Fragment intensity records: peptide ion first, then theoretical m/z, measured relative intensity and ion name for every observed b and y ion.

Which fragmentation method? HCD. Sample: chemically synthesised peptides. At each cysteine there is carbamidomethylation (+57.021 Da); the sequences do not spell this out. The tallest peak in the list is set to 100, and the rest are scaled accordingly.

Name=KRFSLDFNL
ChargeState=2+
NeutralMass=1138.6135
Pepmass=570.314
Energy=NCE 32
MZ | abundance | Annotation
132.102 | 12 | y1
246.145 | 16 | y2
285.203 | 5 | b2
374.211 | 29 | b6++
447.745 | 18 | b7++
504.767 | 21 | b8++
519.304 | 6 | b4
632.388 | 18 | b5
747.415 | 100 | b6
894.483 | 44 | b7
1008.526 | 22 | b8

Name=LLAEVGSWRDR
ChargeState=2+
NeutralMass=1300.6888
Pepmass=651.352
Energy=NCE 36
MZ | abundance | Annotation
175.119 | 89 | y1
227.175 | 100 | b2
290.146 | 13 | y2
298.213 | 36 | b3
388.694 | 13 | y6++
427.255 | 20 | b4
438.228 | 53 | y7++
502.749 | 13 | y8++
538.268 | 50 | y9++
594.810 | 36 | y10++
719.358 | 6 | y5
776.380 | 21 | y6
875.448 | 16 | y7
1004.491 | 7 | y8
1075.528 | 22 | y9
1127.584 | 40 | b10

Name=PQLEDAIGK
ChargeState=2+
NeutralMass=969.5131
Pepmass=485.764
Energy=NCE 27
MZ | abundance | Annotation
147.113 | 8 | y1
204.134 | 41 | y2
226.119 | 66 | b2
317.218 | 9 | y3
339.203 | 14 | b3
388.255 | 17 | y4
437.237 | 4 | y8++
468.245 | 8 | b4
503.282 | 9 | y5
583.272 | 12 | b5
632.325 | 22 | y6
654.309 | 14 | b6
745.409 | 100 | y7
767.393 | 5 | b7
824.415 | 1 | b8
873.468 | 37 | y8